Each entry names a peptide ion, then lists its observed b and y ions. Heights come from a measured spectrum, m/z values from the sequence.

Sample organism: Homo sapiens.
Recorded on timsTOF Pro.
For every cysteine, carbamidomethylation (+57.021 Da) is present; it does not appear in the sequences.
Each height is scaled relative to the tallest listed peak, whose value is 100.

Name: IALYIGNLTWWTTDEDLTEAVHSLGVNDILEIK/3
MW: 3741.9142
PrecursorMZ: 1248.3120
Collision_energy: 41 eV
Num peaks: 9
298.2125 75 b3
631.3813 100 b6
745.4243 19 b7
818.9489 42 y15++
858.5084 64 b8
1105.5630 56 y20++
1113.6514 9 y10
1299.6503 61 y23++
1331.7147 96 b11

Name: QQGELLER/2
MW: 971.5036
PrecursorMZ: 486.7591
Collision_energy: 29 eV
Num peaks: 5
417.2456 84 y3
530.3297 67 y4
659.3723 56 y5
716.3937 71 y6
844.4523 100 y7

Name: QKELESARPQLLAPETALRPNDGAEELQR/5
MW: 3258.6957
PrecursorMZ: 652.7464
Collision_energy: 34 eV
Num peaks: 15
386.2034 24 b3
520.2802 27 b9++
545.3042 25 y4
564.7676 78 y10++
584.3094 34 b10++
628.3301 24 b5
640.8515 100 b11++
697.3936 63 b12++
699.3602 37 y12++
734.8788 51 y13++
785.4026 48 y14++
786.3992 36 b7
802.4053 19 y7
898.4503 5 y16++
1128.5280 21 y10

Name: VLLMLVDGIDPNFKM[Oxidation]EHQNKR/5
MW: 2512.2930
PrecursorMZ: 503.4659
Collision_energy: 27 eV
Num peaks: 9
326.2438 43 b3
457.2843 62 b4
545.3154 100 y4
669.4368 37 b6
682.3743 29 y5
722.8593 30 y11++
865.4256 45 y14++
922.9390 23 y15++
1086.5472 41 y8

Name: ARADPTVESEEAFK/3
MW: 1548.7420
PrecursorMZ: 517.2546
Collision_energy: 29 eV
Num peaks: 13
294.1812 43 y2
365.2183 47 y3
414.2096 100 b4
494.2609 32 y4
511.2623 14 b5
612.3100 42 b6
623.3035 19 y5
710.3356 52 y6
711.3784 39 b7
839.3781 38 y7
840.4210 24 b8
927.4531 16 b9
938.4465 9 y8

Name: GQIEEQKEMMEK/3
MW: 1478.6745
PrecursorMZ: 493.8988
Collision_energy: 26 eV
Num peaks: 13
276.1554 65 y2
398.1906 74 y6++
407.1959 100 y3
526.7412 64 y8++
538.2364 57 y4
591.2625 78 y9++
647.8045 94 y10++
667.2789 78 y5
667.2917 93 b11++
795.3739 99 y6
813.4101 27 b7
923.4325 32 y7
1052.4751 49 y8

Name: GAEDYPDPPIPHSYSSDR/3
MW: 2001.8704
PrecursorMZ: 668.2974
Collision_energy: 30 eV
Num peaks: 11
258.1085 60 b3
373.1354 59 b4
464.2100 69 y4
474.7121 61 y8++
536.1987 81 b5
628.3069 97 y11++
734.3468 100 y13++
815.8784 60 y14++
851.3642 22 y7
948.4170 46 y8
1158.5538 25 y10

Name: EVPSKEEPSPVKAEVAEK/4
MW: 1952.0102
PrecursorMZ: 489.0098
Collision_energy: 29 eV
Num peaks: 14
276.1554 41 y2
326.1711 41 b3
387.7214 63 y7++
446.2609 42 y4
485.7820 56 y9++
529.2980 24 y10++
575.3035 13 y5
577.8244 100 y11++
646.3406 38 y6
706.8670 50 y13++
754.3856 14 b14++
774.4356 66 y7
912.4911 31 y17++
970.5568 25 y9

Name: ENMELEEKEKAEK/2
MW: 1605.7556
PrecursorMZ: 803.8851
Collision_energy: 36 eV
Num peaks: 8
475.2875 100 y4
504.1759 69 b4
732.4250 94 y6
861.4677 73 y7
875.3452 53 b7
990.5102 68 y8
1260.5776 75 b10
1363.6774 44 y11